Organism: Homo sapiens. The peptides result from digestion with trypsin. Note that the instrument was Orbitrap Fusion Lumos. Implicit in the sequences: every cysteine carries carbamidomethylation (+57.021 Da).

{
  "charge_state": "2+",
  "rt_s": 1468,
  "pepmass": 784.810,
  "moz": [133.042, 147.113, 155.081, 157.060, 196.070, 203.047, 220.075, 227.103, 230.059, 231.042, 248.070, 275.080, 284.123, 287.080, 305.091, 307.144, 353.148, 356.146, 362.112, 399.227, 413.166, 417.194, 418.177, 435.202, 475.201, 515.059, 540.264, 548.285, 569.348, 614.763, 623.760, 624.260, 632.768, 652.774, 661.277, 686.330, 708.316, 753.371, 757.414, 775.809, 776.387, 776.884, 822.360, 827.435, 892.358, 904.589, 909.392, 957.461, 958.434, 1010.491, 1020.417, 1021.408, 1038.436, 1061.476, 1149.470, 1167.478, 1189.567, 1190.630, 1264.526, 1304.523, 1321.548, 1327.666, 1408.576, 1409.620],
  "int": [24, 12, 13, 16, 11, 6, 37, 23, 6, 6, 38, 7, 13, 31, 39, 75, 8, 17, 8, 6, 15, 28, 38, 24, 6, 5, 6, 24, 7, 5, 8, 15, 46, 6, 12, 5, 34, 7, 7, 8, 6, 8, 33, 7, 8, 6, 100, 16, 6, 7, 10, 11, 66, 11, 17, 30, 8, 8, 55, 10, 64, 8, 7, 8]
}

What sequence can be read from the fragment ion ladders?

Neutral precursor mass: 1567.605 Da, from m/z 784.810 at charge 2+.

y-ion ladder, read starting at the C-terminus, from H2O plus a proton (19.018):
y1 147.113: +128.095 = K
y2 307.144: +160.031 = C(+57.02)
y3 435.202: +128.058 = Q
y4 548.285: +113.083 = L/I
y5 708.316: +160.031 = C(+57.02)
y6 822.360: +114.044 = N
y7 909.392: +87.032 = S
y8 1038.436: +129.044 = E
y9 1167.478: +129.042 = E
y10 1264.526: +97.048 = P
y11 1321.548: +57.022 = G
y12 1408.576: +87.028 = S
Last y ion to MH+: 160.04 = C(+57.02)

b ladder, starting at 1.007 for a proton, read from the N-terminus:
b2 248.070: +247.063 = a gap that may be C(+57.02) + S (this step gives no order)
b3 305.091: +57.021 = G

Peptide: CSGPEESNCLQCK | calculated mass: 1567.607 Da. The ladders do not distinguish L from I.

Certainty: very strong
Fragment ions:
* 133.04 = a1
* 147.11 = y1
* 155.08 = internal-GP
* 220.08 = a2
* 227.10 = internal-PE
* 230.06 = b2-H2O
* 248.07 = b2
* 275.08 = internal-NC
* 284.12 = internal-GPE
* 287.08 = b3-H2O
* 305.09 = b3
* 307.14 = y2
* 356.15 = internal-PEE
* 362.11 = internal-SNC
* 413.17 = internal-GPEE
* 417.19 = y3-H2O
* 418.18 = y3-NH3
* 435.20 = y3
* 548.29 = y4
* 623.76 = y10-H2O^2+
* 624.26 = y10-NH3^2+
* 632.77 = y10^2+
* 661.28 = y11^2+
* 708.32 = y5
* 775.81 = prec-H2O^2+
* 822.36 = y6
* 892.36 = y7-NH3
* 909.39 = y7
* 1020.42 = y8-H2O
* 1021.41 = y8-NH3
* 1038.44 = y8
* 1149.47 = y9-H2O
* 1167.48 = y9
* 1264.53 = y10
* 1304.52 = y11-NH3
* 1321.55 = y11
* 1408.58 = y12